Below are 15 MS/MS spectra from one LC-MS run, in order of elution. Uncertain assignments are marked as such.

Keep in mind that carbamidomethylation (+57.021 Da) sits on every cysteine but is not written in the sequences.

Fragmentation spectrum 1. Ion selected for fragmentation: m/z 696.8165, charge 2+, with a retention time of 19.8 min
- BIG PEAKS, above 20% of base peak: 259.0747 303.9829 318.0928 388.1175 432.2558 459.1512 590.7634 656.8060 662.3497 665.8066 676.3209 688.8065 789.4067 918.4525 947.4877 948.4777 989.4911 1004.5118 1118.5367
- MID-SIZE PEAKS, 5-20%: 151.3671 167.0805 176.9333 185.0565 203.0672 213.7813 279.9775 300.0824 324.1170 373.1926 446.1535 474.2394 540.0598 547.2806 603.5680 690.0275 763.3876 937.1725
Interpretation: DSDAGPSTPTTSTR (highly likely, 90%)
Peak labels: y6 (662.3497) | y7 (763.3876) | y9 (947.4877) | y9^2 (474.2394) | y10 (1004.5118) | b2 (203.0672) | b3 (318.0928) | b5 (446.1535) | y5-18 (547.2806) | y7-18^2 (373.1926) | b2-18 (185.0565) | b3-18 (300.0824)

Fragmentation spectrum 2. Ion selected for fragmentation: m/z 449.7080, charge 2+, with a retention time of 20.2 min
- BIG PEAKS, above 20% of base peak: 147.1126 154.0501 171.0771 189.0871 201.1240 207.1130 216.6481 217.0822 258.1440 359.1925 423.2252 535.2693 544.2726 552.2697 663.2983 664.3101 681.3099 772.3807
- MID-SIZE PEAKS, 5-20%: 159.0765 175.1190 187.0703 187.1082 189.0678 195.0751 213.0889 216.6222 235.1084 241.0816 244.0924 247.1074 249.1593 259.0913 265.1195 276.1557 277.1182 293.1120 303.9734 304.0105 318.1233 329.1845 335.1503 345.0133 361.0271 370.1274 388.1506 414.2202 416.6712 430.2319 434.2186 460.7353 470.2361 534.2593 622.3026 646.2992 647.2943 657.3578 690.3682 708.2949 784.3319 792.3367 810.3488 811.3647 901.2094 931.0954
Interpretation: AYETVCR (almost certain, 99%)
Peak labels: y1 (175.1190) | y2 (335.1503) | y3 (434.2186) | y4 (535.2693) | y5 (664.3101) | b2 (235.1084) | y2-17 (318.1233) | y5-18 (646.2992) | y6-17 (810.3488) | a2 (207.1130)

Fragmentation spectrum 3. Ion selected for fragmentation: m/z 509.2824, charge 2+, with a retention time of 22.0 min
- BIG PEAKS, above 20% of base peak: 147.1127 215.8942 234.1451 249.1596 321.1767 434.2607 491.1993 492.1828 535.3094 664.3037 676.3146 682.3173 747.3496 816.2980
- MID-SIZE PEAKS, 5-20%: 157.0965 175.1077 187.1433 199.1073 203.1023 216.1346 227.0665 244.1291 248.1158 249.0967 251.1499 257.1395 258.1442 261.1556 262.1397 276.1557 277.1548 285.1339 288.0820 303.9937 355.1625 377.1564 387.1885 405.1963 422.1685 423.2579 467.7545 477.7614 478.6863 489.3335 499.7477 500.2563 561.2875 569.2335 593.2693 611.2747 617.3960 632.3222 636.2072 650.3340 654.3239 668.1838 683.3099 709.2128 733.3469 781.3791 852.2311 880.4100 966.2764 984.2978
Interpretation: GDDLQTIKK (highly likely, 90%)
Peak labels: y1 (147.1127) | y4 (489.3335) | y5 (617.3960) | y7^2 (423.2579) | b3 (288.0820)

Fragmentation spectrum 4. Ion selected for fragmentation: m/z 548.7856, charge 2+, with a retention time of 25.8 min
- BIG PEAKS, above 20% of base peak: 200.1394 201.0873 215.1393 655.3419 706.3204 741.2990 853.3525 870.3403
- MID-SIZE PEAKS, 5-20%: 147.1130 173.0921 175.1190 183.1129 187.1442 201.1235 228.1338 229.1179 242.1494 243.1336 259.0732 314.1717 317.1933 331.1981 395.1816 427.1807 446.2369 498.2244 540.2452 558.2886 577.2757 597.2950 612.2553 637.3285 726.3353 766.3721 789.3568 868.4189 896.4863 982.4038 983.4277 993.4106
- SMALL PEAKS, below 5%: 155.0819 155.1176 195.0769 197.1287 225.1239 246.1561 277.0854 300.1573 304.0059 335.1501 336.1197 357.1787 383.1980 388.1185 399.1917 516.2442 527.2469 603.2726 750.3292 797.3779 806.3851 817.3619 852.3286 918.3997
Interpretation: AELQPPQGEK (almost certain, 99%)
Peak labels: y1 (147.1130) | y5 (558.2886) | y6 (655.3419) | y8 (896.4863) | b2 (201.0873) | b3 (314.1717) | y6-18 (637.3285) | y7-17 (766.3721) | y7-18^2 (383.1980) | a2 (173.0921)
Likely interfering peptide: NLEENYCR (2+, m/z 549.24): y1 (175.1190) | b2 (228.1338) | y2 (335.1501) | b3 (357.1787) | y4 (612.2553) | y5 (741.2990) | y6 (870.3403) | y7 (983.4277)

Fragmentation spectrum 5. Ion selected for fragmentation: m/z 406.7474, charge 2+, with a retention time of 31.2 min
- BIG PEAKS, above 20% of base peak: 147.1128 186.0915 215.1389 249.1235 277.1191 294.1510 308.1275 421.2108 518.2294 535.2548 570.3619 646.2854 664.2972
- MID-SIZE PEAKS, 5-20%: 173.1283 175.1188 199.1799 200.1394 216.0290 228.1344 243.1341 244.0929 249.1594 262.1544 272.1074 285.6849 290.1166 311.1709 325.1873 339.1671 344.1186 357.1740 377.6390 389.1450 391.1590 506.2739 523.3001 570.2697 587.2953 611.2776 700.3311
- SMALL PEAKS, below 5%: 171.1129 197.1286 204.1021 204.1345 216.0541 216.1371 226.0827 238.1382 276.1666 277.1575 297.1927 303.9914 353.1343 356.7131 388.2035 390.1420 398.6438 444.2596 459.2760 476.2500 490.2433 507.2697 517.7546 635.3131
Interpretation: LEPAGVVK (more likely than not, 70%)
Peak labels: y1 (147.1128) | y6 (570.3619) | y6^2 (285.6849) | b2 (243.1341) | a2 (215.1389)

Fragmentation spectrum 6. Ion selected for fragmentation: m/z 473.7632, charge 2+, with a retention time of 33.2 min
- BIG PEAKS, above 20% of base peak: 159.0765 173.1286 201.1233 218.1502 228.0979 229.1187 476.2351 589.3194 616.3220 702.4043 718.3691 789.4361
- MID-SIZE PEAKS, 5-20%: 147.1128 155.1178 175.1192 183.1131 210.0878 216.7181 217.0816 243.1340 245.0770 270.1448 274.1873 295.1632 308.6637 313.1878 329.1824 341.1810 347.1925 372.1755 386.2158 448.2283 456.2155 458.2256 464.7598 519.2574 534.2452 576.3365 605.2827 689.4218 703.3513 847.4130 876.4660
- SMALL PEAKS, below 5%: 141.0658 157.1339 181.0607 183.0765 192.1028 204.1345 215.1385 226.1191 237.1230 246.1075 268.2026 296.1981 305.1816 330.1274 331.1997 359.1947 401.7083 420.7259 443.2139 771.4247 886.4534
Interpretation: QELGTLTGK (highly likely, 90%)
Peak labels: y1 (147.1128) | y2 (204.1345) | y3 (305.1816) | y6 (576.3365) | y7 (689.4218) | y4-17^2 (201.1233) | precursor-18^2 (464.7598)
Likely interfering peptide: ASSLIEEAK (2+, m/z 474.26): b2 (159.0765) | y2 (218.1502) | b3 (246.1075) | y3 (347.1925) | b4 (359.1947) | y4 (476.2351) | y5 (589.3194) | y6 (702.4043) | y7 (789.4361) | y8 (876.4660)

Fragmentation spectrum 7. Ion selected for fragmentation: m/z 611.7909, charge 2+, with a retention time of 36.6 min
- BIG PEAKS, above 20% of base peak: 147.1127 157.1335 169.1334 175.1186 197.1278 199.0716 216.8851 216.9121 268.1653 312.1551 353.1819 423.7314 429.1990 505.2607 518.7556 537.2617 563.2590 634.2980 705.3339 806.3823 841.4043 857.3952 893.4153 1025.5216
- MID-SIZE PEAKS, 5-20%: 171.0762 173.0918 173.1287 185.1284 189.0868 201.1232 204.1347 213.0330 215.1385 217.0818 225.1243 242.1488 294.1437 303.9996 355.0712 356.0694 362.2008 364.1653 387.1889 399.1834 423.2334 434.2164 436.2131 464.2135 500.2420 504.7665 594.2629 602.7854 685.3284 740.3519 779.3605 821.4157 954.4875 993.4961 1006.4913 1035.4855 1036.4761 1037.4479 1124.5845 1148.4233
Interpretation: ESLSTAAECVR (almost certain, 99%)
Peak labels: y1 (175.1186) | y3 (434.2164) | y4 (563.2590) | y5 (634.2980) | y6 (705.3339) | y7 (806.3823) | y8 (893.4153) | y9 (1006.4913) | b2 (217.0818) | b2-18 (199.0716) | b3-18 (312.1551) | b4-18 (399.1834) | a2 (189.0868) | precursor-18^2 (602.7854)

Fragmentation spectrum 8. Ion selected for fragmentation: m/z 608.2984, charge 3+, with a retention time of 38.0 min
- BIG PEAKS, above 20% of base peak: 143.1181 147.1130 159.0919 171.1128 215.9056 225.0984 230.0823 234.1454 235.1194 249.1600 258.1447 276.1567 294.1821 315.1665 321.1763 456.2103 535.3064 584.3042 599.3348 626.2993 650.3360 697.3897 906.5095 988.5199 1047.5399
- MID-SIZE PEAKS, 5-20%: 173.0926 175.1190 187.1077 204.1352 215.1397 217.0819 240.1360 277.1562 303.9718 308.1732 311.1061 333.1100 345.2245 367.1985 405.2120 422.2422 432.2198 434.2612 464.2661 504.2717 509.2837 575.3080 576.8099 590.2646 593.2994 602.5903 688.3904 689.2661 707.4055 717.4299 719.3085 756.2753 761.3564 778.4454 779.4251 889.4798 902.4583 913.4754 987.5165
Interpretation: AVHGVEETSSEIKPPNE (highly likely, 90%)
Peak labels: y4 (456.2103) | y5 (584.3042) | y6 (697.3897) | y8 (913.4754) | b2 (171.1128) | b3 (308.1732) | b5 (464.2661) | b6 (593.2994) | y7-17^2 (405.2120) | a2 (143.1181)

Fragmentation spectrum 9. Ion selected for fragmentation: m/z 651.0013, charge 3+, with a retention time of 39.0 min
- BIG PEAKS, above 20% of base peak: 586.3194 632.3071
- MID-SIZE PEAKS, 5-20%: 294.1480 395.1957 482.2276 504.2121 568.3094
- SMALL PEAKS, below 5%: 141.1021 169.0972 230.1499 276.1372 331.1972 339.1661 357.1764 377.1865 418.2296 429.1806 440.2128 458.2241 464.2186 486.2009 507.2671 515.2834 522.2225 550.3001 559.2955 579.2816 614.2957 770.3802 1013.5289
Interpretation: REEAAAAAPAPAADDQGVLK (about even, 60%)
Peak labels: y10 (1013.5289) | y10^2 (507.2671) | b8 (770.3802) | b8-17^2 (377.1865)

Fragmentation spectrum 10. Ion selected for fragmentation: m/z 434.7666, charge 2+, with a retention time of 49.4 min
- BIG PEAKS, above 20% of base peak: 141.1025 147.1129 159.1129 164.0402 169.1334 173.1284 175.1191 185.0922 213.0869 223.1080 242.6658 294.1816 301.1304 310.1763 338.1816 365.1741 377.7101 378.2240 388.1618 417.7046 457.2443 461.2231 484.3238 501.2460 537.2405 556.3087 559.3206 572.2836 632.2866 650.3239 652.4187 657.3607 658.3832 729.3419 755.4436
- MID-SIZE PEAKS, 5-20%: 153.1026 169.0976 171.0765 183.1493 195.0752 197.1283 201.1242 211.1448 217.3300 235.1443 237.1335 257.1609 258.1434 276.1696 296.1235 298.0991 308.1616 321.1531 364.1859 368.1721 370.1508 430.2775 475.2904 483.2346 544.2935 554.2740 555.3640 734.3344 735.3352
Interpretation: LPVEAALR (almost certain, 99%)
Peak labels: y1 (175.1191) | y4 (430.2775) | y5 (559.3206) | y6 (658.3832) | y7 (755.4436) | y7^2 (378.2240) | b2 (211.1448) | a2 (183.1493)
Likely interfering peptide: YHSLAPMYYR (3+, m/z 434.21): b2 (301.1304) | y2 (338.1816) | b3 (388.1618) | b4 (501.2460) | b5 (572.2836) | y4 (632.2866) | y5 (729.3419)

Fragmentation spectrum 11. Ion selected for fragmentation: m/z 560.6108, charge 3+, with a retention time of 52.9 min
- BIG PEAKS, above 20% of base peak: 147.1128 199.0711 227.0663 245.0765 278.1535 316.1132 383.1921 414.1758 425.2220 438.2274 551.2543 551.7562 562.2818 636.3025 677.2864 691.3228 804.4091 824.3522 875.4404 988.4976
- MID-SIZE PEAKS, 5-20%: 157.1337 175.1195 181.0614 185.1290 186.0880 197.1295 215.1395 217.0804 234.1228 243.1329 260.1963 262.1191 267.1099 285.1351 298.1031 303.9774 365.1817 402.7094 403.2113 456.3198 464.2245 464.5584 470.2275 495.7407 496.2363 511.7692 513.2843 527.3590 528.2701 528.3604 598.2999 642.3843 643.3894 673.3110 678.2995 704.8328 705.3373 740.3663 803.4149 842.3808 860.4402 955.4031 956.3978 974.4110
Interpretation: ATVHTDSFDEFRVR (highly likely, 90%)
Peak labels: y1 (175.1195) | y8^2 (528.2701) | y10^2 (636.3025) | y11^2 (704.8328) | y11^3 (470.2275) | b9 (974.4110) | y6-18 (803.4149) | y6-17 (804.4091) | y6-17^2 (402.7094) | b9-18 (956.3978) | y6-17^2 isotope (403.2113) | y11^2 isotope (705.3373)

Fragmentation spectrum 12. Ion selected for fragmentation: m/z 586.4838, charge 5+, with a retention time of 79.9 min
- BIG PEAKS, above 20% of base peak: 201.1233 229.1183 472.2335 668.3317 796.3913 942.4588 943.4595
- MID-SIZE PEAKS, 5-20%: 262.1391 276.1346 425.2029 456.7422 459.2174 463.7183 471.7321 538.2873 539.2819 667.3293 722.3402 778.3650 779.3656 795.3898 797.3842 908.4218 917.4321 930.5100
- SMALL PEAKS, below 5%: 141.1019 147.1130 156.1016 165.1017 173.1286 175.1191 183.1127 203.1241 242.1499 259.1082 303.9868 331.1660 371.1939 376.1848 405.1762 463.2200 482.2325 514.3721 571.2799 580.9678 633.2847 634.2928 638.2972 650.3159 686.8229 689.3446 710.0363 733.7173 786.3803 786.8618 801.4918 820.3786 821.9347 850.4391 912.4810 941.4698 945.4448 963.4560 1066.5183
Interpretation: DQHDTFFLRDPAQAQQLPMDYVHR (highly likely, 90%)
Peak labels: y1 (175.1191) | y5 (689.3446) | y6 (820.3786) | y7 (917.4321) | y7^2 (459.2174) | b10^2 (638.2972) | b11^2 (686.8229) | b12^2 (722.3402) | b13^2 (786.3803) | y9-17^2 (571.2799)
Likely interfering peptide: DIFQEIYDK (2+, m/z 585.79): y1 (147.1130) | b2 (229.1183) | y2 (262.1391) | y3 (425.2029) | y4 (538.2873) | y5 (667.3293) | y6 (795.3898) | y7 (942.4588)

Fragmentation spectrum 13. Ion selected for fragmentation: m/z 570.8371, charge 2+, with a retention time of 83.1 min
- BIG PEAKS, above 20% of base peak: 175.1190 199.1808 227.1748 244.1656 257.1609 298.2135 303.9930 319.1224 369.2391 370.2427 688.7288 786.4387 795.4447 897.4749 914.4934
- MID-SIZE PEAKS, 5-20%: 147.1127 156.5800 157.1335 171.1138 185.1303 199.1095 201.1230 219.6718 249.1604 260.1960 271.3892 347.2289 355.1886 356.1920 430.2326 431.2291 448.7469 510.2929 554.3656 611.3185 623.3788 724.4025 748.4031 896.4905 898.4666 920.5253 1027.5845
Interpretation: LLQYLYSLK (almost certain, 99%)
Peak labels: y1 (147.1127) | y2 (260.1960) | y3 (347.2289) | y4 (510.2929) | y5 (623.3788) | y6 (786.4387) | y7 (914.4934) | y8 (1027.5845) | b2 (227.1748) | y7-18 (896.4905) | y7-17 (897.4749) | y7-18^2 (448.7469) | a2 (199.1808)

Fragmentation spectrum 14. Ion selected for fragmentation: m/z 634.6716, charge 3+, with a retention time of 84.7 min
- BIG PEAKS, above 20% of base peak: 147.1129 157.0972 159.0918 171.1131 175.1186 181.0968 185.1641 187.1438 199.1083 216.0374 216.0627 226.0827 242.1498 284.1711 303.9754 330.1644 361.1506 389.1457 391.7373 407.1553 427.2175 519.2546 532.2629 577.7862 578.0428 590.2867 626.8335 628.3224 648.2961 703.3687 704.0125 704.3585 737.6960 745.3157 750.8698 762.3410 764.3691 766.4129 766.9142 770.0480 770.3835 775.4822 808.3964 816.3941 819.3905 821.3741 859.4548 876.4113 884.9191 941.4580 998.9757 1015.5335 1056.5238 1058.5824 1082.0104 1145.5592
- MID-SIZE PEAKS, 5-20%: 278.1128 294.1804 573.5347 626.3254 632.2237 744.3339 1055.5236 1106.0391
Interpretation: SPWFIQKPEDVVTLDK (highly likely, 90%)
Peak labels: y1 (147.1129) | y9 (1015.5335) | y13^2 (766.4129) | y14^2 (859.4548) | a2 (157.0972) | Imm-W (159.0918) | y13^2 isotope (766.9142)

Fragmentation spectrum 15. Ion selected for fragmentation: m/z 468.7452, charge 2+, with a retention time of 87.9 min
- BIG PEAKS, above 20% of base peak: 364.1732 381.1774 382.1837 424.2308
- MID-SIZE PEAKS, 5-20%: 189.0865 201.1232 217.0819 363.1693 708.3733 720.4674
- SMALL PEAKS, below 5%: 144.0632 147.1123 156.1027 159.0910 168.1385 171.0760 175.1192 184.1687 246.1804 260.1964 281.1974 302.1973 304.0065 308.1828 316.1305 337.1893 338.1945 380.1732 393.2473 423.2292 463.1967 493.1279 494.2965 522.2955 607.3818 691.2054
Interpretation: DIWEFVK (highly likely, 90%)
Peak labels: y1 (147.1123) | y2 (246.1804) | y3 (393.2473) | y4 (522.2955) | y5 (708.3733) | a2 (201.1232) | Imm-W (159.0910)

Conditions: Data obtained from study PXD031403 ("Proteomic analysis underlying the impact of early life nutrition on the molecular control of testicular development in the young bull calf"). Sample source (organism): Bos taurus. Sample conditions: material: testes parenchyma. Protease used: trypsin. Data were collected with HCD fragmentation on Q Exactive.